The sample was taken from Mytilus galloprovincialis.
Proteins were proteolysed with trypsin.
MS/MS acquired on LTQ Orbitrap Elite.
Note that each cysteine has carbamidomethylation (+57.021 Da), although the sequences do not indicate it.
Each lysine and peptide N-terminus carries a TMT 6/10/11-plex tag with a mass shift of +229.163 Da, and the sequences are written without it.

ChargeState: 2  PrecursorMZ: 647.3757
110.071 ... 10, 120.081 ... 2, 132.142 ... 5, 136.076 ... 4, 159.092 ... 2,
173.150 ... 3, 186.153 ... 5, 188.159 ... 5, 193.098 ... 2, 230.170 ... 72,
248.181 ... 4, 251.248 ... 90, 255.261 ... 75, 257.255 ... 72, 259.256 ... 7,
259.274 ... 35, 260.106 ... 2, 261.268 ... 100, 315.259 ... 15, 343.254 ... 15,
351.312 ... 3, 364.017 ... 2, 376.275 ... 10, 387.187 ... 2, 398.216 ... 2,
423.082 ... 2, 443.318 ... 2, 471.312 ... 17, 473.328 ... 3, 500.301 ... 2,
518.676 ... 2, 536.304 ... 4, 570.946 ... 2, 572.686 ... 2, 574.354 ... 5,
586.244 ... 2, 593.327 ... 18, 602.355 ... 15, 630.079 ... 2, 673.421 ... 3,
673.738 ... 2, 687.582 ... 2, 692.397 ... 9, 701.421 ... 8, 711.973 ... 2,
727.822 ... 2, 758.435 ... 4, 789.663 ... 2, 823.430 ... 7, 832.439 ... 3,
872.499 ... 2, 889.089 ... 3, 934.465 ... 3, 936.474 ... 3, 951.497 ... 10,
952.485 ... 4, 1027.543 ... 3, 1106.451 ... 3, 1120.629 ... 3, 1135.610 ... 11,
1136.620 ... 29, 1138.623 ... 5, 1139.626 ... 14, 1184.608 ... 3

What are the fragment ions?
376.275: y1 +K, 536.304: y2 +C, 593.327: y3 +G, 692.397: y4 +V, 823.430: y5 +M, 951.497: y6 +Q, 343.254: b1 +I, 471.312: b2 +Q, 602.355: b3 +M, 701.421: b4 +V, 758.435: b5 +G, 934.465: y6-NH3, 315.259: a1, 443.318: a2, 574.354: a3, 230.170: tag ion

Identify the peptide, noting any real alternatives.
IQMVGCK 99%

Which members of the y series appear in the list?
y1, y2, y3, y4, y5 and y6.